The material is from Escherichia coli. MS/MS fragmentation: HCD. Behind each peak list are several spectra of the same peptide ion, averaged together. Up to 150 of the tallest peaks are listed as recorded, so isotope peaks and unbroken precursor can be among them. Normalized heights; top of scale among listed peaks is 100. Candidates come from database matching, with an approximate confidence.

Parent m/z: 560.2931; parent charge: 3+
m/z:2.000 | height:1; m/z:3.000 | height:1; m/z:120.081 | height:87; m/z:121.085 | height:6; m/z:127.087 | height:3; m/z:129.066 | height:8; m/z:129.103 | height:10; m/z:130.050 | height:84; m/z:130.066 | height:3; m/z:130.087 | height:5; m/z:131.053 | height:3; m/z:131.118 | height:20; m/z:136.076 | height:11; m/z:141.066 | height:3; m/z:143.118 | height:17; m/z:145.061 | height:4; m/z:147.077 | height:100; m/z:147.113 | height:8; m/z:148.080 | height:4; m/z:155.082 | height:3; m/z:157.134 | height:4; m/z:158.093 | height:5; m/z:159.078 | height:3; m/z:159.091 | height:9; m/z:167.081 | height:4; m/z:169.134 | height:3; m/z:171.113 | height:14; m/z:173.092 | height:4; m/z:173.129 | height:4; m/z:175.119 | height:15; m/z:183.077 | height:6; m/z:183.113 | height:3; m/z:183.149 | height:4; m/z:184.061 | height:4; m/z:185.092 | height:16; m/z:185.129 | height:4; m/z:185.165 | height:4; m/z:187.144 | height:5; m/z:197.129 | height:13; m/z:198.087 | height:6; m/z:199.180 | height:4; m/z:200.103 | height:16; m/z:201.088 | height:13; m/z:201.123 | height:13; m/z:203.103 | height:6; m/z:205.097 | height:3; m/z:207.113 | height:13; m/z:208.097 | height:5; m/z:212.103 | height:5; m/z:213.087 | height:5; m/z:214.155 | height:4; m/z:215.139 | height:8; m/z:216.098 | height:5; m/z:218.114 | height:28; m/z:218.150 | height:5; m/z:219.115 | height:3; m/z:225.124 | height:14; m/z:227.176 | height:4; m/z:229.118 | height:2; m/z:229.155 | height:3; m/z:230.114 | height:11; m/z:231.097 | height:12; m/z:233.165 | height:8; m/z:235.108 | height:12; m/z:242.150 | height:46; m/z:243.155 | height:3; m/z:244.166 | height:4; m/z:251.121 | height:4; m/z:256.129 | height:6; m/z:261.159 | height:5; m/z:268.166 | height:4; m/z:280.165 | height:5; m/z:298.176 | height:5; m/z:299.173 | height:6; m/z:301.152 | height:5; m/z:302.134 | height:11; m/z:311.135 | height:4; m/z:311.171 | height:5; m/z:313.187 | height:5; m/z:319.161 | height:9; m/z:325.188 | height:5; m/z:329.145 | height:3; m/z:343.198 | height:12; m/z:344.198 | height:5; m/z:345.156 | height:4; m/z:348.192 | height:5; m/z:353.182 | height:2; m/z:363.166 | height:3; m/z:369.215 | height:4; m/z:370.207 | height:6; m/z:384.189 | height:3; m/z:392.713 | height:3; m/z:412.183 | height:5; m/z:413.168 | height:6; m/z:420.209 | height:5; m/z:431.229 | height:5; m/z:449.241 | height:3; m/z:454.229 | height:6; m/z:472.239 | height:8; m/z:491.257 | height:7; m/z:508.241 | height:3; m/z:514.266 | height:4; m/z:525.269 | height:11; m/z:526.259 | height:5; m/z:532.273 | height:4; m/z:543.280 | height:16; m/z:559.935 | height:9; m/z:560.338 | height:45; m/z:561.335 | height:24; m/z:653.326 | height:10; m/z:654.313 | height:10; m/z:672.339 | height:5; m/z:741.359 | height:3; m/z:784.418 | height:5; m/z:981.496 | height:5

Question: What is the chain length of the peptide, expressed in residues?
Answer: The peptide is 15 residues long.

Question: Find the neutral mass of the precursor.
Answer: 1677.857 Da [(m/z − 1.00728) × 3].

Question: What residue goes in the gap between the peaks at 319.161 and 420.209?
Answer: Spacing 101.048 -> threonine (T), residue mass 101.048.

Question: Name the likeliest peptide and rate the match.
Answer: LQTEAQLQSFITTAQ
How sure: 99%

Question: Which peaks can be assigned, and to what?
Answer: 147.077 (y1), 218.114 (y2), 319.161 (y3), 420.209 (y4), 242.150 (b2), 343.198 (b3), 472.239 (b4), 543.280 (b5), 784.418 (b7), 129.066 (y1-H2O), 130.050 (y1-NH3), 200.103 (y2-H2O), 201.088 (y2-NH3), 301.152 (y3-H2O), 302.134 (y3-NH3), 225.124 (b2-NH3), 325.188 (b3-H2O), 454.229 (b4-H2O), 525.269 (b5-H2O), 653.326 (b6-H2O), 654.313 (b6-NH3), 981.496 (b9-H2O), 214.155 (a2), 155.082 (internal-TA-H2O), 173.092 (internal-TA), 185.092 (internal-TT-H2O), 187.144 (internal-IT-CO), 197.129 (internal-IT-H2O), 198.087 (internal-QS-H2O), 203.103 (internal-TT), 207.113 (internal-SF-CO), 212.103 (internal-QT-H2O), 213.087 (internal-TE-H2O), 215.139 (internal-IT), 216.098 (internal-QS), 230.114 (internal-QT), 231.097 (internal-TE), 233.165 (internal-FI-CO), 235.108 (internal-SF), 261.159 (internal-FI), 311.135 (internal-EAQ-H2O), 313.187 (internal-AQL), 329.145 (internal-EAQ), 345.156 (internal-QSF-H2O), 348.192 (internal-SFI), 363.166 (internal-QSF), 370.207 (internal-QLQ), 449.241 (internal-SFIT), 120.081 (F immonium), 121.085 (F immonium 13C), 131.053 (y1-NH3 13C), 148.080 (y1 13C), 219.115 (y2 13C), 243.155 (b2 13C), 344.198 (b3 13C)

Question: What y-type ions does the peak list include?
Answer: y1, y2, y3 and y4.